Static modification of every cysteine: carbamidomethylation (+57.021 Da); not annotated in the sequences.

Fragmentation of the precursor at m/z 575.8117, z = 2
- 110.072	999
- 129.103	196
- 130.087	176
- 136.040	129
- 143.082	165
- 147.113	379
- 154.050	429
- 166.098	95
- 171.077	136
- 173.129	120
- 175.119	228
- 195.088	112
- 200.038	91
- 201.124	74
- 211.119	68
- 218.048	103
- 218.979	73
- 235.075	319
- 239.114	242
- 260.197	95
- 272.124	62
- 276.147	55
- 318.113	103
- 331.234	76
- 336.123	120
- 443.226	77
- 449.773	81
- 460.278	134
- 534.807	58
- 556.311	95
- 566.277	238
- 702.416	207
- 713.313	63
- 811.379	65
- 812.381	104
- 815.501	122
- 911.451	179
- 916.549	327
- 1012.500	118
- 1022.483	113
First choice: SM[Oxidation]TLK[GG]EAIK
Estimated probability: 99%
Molecular formula: C48H87N13O17S
Calculated monoisotopic mass: 1149.6064 Da
Protein match: Proteasome subunit alpha type-5 (PSMA5, P28066)
Residues: 188-196
Order taken from the database: S1-M2
Labelled peaks: 129.103 -> y1-H2O, 130.087 -> y1-NH3, 147.113 -> y1, 171.077 -> b2-CH4SO, 235.075 -> b2, 260.197 -> y2, 272.124 -> b3-CH4SO, 318.113 -> b3-H2O, 331.234 -> y3, 336.123 -> b3, 443.226 -> int. K[GG]EA, 449.773 -> y7-H2O++, 460.278 -> y4, 556.311 -> int. LK[GG]EA, 702.416 -> y5, 815.501 -> y6, 916.549 -> y7

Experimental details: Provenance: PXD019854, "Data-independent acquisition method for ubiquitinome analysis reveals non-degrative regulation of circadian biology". Derived from Homo sapiens. Lysis in SDC buffer, reduction/alkylation, trypsin/LysC digestion; basic reversed-phase fractionation into 96 fractions concatenated into pools; K-ε-GG antibody diGly enrichment; nanoLC (50 cm C18) on Q Exactive HF-X, DDA Top12 HCD for library. Sample details: strain: U2OS; material: cells; treatment: MG132 (proteasome inhibitor); dose: 10 µM; time: 4 h; medium: DMEM with 10% fetal bovine serum; extract: diGly (K-ε-GG) antibody enrichment; fraction: pool P1. Enzymatic digestion was performed using trypsin. Frag. method: HCD.